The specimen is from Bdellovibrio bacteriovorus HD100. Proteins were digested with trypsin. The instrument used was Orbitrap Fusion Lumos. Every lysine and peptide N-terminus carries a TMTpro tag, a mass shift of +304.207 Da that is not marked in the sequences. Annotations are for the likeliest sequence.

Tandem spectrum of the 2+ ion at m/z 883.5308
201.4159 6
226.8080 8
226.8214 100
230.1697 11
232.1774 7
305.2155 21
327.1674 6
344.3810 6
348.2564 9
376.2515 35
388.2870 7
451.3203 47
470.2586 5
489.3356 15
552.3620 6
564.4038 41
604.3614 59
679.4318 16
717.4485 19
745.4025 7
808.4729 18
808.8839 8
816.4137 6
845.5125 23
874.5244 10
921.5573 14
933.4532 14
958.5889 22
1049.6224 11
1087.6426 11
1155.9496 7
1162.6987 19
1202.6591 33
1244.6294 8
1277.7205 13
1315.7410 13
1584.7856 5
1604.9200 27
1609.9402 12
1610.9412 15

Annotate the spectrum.
305.2155 [cleaved tag] | 348.2564 [a1] | 376.2515 [b1] | 451.3203 [y1] | 470.2586 [IDIQ internal] | 489.3356 [b2] | 564.4038 [y2] | 604.3614 [b3] | 679.4318 [y3] | 717.4485 [b4] | 808.4729 [y4] | 845.5125 [b5] | 874.5244 [precursor-H2O++] | 921.5573 [y5] | 958.5889 [b6] | 1049.6224 [y6] | 1162.6987 [y7] | 1202.6591 [b8] | 1277.7205 [y8] | 1315.7410 [b9]

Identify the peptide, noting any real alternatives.
AIDIQLEDLK (confidence 0.99)

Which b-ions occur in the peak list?
b1, b2, b3, b4, b5, b6, b8 and b9.

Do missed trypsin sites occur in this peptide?
None.

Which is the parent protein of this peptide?
Phosphate-specific transport system accessory protein PhoU (phoU, Q6MP49), residues 7 to 16.

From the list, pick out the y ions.
y1, y2, y3, y4, y5, y6, y7 and y8.